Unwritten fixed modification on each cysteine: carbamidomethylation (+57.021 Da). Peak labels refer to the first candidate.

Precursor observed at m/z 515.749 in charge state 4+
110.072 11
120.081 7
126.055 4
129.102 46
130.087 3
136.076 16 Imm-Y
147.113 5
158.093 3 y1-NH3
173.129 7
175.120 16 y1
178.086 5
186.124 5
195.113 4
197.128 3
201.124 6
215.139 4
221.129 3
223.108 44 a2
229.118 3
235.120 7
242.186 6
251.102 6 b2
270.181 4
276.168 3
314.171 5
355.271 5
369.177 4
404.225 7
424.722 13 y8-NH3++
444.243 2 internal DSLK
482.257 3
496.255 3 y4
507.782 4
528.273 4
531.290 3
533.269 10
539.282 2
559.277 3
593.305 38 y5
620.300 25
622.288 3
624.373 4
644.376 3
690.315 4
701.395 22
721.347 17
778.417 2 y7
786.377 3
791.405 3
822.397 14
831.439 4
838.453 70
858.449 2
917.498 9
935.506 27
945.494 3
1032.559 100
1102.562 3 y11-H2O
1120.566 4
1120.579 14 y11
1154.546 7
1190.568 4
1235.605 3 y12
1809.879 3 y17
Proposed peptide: SYMDSLKDPGTSGKPYSAR
How sure: 90%
Modified residues: none | Explained intensity: 24% | Bond coverage: 7 of 18 | Protein: Fructose-1,6-bisphosphatase, chloroplastic (LOC100840857, A0A2K2DTT5) | Stretches of unproven order: S1-Y2, M3-K7, P9-S12, G13-K14, Y16-A18

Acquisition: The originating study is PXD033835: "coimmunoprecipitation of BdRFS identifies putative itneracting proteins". Sample organism: Brachypodium distachyon. Experimental condition: material: leaf; health: healthy; extract: co-immunoprecipitation eluate, in-gel trypsin digest. Enzyme used for proteolysis: trypsin. Spectra from Q Exactive HF. Note that fragments of known charge are reported as if singly charged.